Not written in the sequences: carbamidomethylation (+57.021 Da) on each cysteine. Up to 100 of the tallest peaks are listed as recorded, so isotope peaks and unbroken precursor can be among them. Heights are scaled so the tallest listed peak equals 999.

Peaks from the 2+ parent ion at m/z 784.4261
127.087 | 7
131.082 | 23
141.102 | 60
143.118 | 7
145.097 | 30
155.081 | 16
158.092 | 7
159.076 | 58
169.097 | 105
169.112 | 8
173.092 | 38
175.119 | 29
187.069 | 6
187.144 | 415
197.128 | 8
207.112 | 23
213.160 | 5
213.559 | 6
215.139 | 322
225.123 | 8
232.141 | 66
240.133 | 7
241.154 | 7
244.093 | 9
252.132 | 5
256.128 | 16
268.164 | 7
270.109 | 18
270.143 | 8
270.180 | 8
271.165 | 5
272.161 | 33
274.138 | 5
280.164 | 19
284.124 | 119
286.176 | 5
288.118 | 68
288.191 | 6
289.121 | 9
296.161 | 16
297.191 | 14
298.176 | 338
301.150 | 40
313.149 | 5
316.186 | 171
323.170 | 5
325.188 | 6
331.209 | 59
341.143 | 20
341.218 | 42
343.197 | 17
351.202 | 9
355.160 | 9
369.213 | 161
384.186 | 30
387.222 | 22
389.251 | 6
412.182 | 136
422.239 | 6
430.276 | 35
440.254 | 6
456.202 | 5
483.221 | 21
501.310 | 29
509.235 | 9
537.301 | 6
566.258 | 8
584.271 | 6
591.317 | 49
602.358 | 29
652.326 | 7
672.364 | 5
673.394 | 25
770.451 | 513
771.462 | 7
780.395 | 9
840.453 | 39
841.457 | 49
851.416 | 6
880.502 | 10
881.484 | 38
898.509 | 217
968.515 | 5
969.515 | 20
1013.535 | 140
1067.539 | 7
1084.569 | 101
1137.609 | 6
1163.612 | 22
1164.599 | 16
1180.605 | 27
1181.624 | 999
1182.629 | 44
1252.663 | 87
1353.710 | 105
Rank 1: TLTAPADQPATAVVGR
Chance of being right: 99%
Modifications: none
Calculated monoisotopic mass: 1566.8366 Da
Error: +0.7 ppm
Explained intensity: 88%
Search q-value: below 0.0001
Protein: F0F1 ATP synthase subunit beta (atpD, A0ACD4B2A3)
Location: 2-17
Measured neutral mass: 1566.838 Da
Annotated peaks: 175.12 y1, 232.14 y2, 331.21 y3, 430.28 y4, 501.31 y5, 602.36 y6, 673.39 y7, 770.45 y8, 898.51 y9, 1013.54 y10, 1084.57 y11, 1181.62 y12, 591.32 y12 2+, 1252.66 y13, 1353.71 y14, 215.14 b2, 316.19 b3, 387.22 b4, 1067.54 b11, 158.09 y1-NH3, 880.50 y9-H2O, 881.48 y9-NH3, 1163.61 y12-H2O, 1164.60 y12-NH3, 197.13 b2-H2O, 298.18 b3-H2O, 369.21 b4-H2O, 537.30 b6-H2O, 652.33 b7-H2O, 187.14 a2, 288.19 a3, 141.10 int. AP-CO, 145.10 int. TA-CO, 155.08 int. TA-H2O, 159.08 int. AD-CO, 169.10 int. AP, 173.09 int. TA, 187.07 int. AD, 240.13 int. APA, 244.09 int. DQ, 252.13 int. TAP-H2O, 268.16 int. LTA-H2O, 270.14 int. TAP, 270.18 int. AVV, 272.16 int. TAV, 284.12 int. PAD, 286.18 int. LTA, 341.14 int. DQP, 343.20 int. ATAV, 355.16 int. APAD, 412.18 int. PADQ, 509.24 int. PADQP, 1182.63 y12 iso1

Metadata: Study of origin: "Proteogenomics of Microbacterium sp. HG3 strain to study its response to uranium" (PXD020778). The sample was sourced from Microbacterium sp. Sample conditions: strain: HG3. The protein sample was treated with trypsin for digestion. Spectra from Q Exactive HF.